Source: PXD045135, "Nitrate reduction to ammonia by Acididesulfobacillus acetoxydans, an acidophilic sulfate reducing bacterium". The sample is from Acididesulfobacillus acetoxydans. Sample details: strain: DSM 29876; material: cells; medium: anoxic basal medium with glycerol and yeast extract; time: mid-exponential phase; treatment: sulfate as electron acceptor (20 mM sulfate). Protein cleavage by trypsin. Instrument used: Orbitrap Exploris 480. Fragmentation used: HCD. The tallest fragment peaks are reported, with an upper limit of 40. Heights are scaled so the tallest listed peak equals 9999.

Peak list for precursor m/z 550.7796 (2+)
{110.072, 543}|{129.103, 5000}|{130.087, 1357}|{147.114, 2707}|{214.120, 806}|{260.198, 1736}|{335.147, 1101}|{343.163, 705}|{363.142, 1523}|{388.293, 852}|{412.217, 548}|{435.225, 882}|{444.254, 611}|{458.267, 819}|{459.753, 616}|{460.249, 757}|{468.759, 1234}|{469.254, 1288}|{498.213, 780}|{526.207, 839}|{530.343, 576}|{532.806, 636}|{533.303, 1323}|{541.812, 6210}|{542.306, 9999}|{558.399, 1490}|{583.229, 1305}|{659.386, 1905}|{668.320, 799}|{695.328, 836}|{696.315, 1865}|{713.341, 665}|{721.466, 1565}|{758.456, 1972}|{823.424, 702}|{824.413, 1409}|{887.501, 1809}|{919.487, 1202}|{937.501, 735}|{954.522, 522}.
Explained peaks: none made
Assignment: GNNGGDGLAVAR (tentative)
Probable second peptide in the scan: QGGHYGIKLK (2+, m/z 550.82): 147.114 = y1 | 260.198 = y2 | 388.293 = y3 | 558.399 = y5 | 713.341 = b7 | 721.466 = y6 | 954.522 = b9